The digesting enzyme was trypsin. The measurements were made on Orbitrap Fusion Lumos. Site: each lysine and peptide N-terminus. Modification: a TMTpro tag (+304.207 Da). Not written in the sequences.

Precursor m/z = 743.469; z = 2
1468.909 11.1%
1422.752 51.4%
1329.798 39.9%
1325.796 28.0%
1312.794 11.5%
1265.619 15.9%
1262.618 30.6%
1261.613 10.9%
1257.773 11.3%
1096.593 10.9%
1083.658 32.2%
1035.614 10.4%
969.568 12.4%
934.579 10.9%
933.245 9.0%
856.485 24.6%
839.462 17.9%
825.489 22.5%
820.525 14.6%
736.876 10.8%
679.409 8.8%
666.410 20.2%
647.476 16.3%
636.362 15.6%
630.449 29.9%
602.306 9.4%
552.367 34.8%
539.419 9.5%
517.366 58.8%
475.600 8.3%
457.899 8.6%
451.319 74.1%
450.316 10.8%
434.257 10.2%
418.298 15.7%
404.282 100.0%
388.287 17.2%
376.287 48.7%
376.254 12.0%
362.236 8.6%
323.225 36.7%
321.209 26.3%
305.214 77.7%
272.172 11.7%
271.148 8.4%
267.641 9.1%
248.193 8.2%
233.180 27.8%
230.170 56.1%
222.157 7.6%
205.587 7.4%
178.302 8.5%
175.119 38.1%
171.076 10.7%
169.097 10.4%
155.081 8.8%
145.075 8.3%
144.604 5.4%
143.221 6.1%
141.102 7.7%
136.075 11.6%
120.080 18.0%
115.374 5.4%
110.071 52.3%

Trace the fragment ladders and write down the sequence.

A precursor at m/z 743.469 with charge 2+ means a neutral mass of 1484.923 Da.

y ladder, read from the C-terminal end, beginning with water plus a proton (19.018):
y1 451.319: +432.301 = K(+304.21)
y2 552.367: +101.048 = T
y3 666.410: +114.043 = N
y4 856.485: +190.075 = W(+3.99)
y5 969.568: +113.083 = L/I
Between the last y ion and the whole peptide (MH+): 516.36 = maybe L/I + V, after taking off the terminal +304.21; order not shown

From the N-terminus, the b series, with one proton (1.007) as its origin:
b1 404.282: +403.275 = V with the terminal +304.21
b2 517.366: +113.084 = L/I
b3 630.449: +113.083 = L/I
b4 820.525: +190.076 = W(+3.99)
b6 1035.614: +215.089 = maybe N + T, or Q + S; order not shown
Beyond the last b ion, up to the whole peptide (MH+, less water): 432.31 = K(+304.21)

The peptide matched here is VIIW(+3.99)NTK; its mass is calculated as 1484.921 Da. The steps do not tell L from I, so the letters chosen there are not shown by the ladders.

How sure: 0.90
Ion assignments:
- 305.214: cleaved tag
- 376.287: a1
- 404.282: b1
- 451.319: y1
- 517.366: b2
- 552.367: y2
- 630.449: b3
- 666.410: y3
- 820.525: b4
- 839.462: y4-NH3
- 856.485: y4
- 969.568: y5
- 1035.614: b6